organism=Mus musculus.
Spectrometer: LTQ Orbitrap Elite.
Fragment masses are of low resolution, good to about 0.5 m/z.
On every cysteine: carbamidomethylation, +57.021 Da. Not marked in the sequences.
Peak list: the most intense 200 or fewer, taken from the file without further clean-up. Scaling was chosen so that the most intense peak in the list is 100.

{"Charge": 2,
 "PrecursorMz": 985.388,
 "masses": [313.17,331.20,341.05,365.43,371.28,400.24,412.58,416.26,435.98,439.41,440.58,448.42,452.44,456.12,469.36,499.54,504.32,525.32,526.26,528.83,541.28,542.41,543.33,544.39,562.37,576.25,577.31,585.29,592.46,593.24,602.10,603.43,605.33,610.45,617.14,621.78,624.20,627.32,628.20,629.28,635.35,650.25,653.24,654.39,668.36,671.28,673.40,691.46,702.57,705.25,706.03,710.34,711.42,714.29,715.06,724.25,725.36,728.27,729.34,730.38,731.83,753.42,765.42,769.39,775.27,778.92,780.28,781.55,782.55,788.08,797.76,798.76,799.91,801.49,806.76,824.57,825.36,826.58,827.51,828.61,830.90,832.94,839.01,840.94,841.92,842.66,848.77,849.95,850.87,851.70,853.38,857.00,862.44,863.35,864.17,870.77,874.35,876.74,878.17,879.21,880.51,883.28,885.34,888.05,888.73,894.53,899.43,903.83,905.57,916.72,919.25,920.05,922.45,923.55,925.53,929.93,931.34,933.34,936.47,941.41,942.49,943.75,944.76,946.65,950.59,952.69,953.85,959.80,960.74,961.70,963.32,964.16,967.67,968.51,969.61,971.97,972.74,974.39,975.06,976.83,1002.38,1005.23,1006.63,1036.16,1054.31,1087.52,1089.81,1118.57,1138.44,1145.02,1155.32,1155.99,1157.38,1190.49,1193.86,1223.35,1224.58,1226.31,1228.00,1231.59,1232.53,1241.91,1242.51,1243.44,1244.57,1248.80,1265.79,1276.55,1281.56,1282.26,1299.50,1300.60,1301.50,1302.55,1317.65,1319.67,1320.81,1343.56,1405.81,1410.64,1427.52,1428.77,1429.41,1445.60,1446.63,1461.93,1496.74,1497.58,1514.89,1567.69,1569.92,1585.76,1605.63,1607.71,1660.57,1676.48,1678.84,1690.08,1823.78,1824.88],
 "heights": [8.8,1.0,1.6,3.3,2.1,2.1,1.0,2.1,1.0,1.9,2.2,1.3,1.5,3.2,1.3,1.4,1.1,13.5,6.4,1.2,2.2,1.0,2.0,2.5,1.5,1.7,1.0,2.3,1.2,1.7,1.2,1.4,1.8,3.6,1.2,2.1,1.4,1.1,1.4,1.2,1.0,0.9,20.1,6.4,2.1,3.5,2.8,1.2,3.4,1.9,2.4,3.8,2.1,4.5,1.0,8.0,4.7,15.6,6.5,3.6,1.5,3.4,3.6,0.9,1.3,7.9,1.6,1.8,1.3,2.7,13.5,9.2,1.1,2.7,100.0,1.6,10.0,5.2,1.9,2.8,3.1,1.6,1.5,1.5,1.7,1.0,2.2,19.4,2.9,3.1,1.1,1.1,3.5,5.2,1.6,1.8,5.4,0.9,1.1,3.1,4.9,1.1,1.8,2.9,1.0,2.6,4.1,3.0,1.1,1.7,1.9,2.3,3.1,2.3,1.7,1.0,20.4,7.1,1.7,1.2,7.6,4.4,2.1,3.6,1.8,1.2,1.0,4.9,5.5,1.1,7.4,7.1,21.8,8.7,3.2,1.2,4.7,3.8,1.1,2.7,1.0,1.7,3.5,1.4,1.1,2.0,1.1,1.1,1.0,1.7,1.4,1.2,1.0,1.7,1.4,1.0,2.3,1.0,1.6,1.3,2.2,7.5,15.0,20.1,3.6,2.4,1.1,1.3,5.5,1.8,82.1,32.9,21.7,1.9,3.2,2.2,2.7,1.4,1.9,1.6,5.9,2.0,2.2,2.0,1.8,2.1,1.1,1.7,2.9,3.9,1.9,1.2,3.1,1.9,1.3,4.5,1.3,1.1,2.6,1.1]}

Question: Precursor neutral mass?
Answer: 1968.761 Da = 2 × (m/z − 1.00728).

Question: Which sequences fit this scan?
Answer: [-17.0265]-QCSPSQGPCCTAQCAFK
Conf.: 99%
Close rivals: n/a

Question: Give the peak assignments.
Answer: 456.12 [b4], 525.32 [y4], 621.78 [y10^2], 653.24 [b6-H2O or y5], 671.28 [b6], 710.34 [b7-H2O], 711.42 [b7-H2O M+1], 714.29 [y12^2], 724.25 [y6], 725.36 [y6 M+1], 728.27 [b7], 729.34 [b7 M+1], 806.76 [y14^2], 825.36 [y7 or b8], 849.95 [y15^2], 1224.58 [y10-H2O], 1242.51 [y10], 1281.56 [y11-H2O], 1299.50 [y11], 1300.60 [y11 M+1], 1445.60 [b13], 1446.63 [b13 M+1], 1605.63 [b14], 1823.78 [b16], 1824.88 [b16 M+1]

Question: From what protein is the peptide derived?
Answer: Disintegrin and metalloproteinase domain-containing protein 10 (Adam10, O35598), residues 503 to 519.

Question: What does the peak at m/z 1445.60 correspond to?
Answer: The ion at m/z 1445.60 is b13, corresponding to the first 13 residues (QCSPSQGPCCTAQ), charge 1+.

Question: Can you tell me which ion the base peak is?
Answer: The peak at m/z 806.76 is assigned to y14^2, which represents the last 14 residues (PSQGPCCTAQCAFK), charge 2+.

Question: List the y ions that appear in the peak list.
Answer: y4, y6, y10, y11, y12, y14 and y15.